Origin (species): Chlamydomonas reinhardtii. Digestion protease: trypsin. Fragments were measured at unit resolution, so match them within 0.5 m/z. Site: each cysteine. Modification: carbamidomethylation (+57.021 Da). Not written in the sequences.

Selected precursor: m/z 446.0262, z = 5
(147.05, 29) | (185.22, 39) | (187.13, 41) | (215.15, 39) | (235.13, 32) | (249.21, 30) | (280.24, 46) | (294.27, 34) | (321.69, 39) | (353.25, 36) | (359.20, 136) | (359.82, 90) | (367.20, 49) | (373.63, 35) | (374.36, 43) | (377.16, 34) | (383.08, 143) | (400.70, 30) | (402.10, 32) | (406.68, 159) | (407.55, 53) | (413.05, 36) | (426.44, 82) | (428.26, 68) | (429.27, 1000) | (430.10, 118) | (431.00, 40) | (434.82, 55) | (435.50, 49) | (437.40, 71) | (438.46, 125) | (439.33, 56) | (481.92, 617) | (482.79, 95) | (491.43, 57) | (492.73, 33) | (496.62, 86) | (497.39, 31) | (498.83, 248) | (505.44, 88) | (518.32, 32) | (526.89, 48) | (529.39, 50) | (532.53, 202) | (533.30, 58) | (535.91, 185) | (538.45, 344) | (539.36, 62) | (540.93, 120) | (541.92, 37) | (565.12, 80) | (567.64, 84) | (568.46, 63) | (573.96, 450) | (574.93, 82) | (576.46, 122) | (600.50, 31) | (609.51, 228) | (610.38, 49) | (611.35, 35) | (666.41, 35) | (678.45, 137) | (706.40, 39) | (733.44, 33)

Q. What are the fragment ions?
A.
ion	m/z
y1	147.05
y10^3	383.08
y11^3	406.68
y7^2 or y12-H2O^3	438.46
y8^2	481.92
y13^3	498.83
b8^2	505.44
y9^2	538.45
b9^2	540.93
y10^2	573.96
b10^2	576.46
y11^2 or y5	609.51
b6	733.44

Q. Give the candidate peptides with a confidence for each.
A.
  VKDFNEYLAALSEHHDIPK	firm